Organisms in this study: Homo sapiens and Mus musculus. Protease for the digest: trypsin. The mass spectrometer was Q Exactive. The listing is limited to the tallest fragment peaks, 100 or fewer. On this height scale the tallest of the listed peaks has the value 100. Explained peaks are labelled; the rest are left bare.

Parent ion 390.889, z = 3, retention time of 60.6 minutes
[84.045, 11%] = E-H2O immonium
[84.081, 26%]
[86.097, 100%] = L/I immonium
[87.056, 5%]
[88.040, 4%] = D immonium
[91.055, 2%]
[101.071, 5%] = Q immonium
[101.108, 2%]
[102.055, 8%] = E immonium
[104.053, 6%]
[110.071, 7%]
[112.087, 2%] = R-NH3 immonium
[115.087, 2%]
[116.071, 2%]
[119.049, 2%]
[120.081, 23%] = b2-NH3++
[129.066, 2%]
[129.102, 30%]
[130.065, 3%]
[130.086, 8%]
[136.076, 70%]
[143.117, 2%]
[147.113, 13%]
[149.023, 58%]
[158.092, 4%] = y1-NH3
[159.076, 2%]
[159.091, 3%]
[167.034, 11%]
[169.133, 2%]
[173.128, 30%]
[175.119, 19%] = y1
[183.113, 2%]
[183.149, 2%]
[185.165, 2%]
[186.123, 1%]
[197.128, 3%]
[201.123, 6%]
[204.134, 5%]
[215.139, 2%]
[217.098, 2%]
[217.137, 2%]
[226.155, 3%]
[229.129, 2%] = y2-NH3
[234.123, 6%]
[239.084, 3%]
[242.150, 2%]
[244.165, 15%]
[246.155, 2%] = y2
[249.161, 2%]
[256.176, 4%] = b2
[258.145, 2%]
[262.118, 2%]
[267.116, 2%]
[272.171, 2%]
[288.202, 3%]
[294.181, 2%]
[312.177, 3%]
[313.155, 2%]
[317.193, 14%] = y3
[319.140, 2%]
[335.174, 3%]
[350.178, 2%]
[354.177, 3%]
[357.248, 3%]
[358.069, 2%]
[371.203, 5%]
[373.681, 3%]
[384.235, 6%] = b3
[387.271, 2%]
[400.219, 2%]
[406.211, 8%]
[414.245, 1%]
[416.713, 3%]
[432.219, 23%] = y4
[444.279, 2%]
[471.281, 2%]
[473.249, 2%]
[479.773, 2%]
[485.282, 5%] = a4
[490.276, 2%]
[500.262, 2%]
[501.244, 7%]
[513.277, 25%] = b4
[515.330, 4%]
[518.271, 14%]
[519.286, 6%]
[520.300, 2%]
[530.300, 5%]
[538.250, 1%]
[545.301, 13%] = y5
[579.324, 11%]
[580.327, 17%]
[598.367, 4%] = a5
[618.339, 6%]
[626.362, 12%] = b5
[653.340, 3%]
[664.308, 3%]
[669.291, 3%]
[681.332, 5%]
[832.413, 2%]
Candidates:
1. RVQELLDAAR (prob. 0.99)
Monoisotopic mass: 1169.6517 Da | Cleavages seen: 8 of 9 | Protein match: E3 ubiquitin-protein ligase LRSAM1 (LRSAM1, Q6UWE0)